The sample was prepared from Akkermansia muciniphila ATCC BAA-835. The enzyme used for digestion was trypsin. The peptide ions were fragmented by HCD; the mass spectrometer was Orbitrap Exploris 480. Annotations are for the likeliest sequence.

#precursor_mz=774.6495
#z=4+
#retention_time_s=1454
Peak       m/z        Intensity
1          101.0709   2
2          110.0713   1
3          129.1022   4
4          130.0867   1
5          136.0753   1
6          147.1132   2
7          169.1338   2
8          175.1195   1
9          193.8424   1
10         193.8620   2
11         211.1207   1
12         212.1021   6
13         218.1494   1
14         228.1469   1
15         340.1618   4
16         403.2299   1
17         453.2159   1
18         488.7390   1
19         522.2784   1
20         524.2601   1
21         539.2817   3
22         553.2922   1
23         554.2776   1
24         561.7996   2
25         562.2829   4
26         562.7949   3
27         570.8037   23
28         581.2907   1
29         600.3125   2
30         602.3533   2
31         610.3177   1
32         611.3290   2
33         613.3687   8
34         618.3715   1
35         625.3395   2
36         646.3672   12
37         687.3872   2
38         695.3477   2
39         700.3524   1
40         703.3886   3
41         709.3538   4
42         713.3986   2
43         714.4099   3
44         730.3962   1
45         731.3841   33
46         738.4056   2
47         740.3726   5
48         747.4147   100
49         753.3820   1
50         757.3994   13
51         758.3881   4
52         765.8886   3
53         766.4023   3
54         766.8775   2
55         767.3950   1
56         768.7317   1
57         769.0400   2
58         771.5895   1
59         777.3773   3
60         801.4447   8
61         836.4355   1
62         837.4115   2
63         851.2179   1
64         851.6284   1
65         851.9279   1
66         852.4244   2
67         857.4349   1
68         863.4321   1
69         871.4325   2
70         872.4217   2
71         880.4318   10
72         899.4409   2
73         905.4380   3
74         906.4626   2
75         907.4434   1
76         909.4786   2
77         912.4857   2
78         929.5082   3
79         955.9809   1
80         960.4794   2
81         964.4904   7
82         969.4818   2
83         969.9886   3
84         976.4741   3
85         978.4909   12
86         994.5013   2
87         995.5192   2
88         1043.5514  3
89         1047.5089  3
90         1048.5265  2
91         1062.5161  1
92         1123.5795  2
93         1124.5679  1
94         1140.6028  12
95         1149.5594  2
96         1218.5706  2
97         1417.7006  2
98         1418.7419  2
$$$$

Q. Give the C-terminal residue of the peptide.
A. Residue: lysine (K).

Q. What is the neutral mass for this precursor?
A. Subtract 1.00728 from the m/z and multiply the result by 4: 3094.569 Da.

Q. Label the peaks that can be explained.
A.
- y1+, 147.1132
- y2+, 218.1494
- y4+, 403.2299
- y6+, 613.3687
- y7+, 714.4099
- y8+, 801.4447
- y9+, 929.5082
- y10+, 1043.5514
- y10++, 522.2784
- y11+, 1140.6028
- y11++, 570.8037
- b6+, 777.3773
- b7+, 905.4380
- b7++, 453.2159
- b8+, 976.4741
- b8++, 488.7390
- b9+, 1047.5089
- b9++, 524.2601
- b11+, 1218.5706
- b13+, 1417.7006
- b13++, 709.3538
- b16++, 851.9279
- b17++, 880.4318
- b19++, 978.4909
- y1-H2O+, 129.1022
- y1-NH3+, 130.0867
- y9-NH3+, 912.4857
- y11-NH3+, 1123.5795
- y11-H2O++, 561.7996
- y11-NH3++, 562.2829
- y12-H2O++, 611.3290
- b13-H2O++, 700.3524
- b17-H2O++, 871.4325
- b19-H2O++, 969.4818
- b19-NH3++, 969.9886
- internal PNQ, 340.1618
- internal PSTGPV, 539.2817
- immonium Q, 101.0709
- b16++ isotope, 852.4244

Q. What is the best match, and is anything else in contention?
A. FRINMDQAAGNKAPSTGPVPNQSTPLNAAK (0.99)

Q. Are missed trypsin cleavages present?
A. 2, namely after R2 and K12.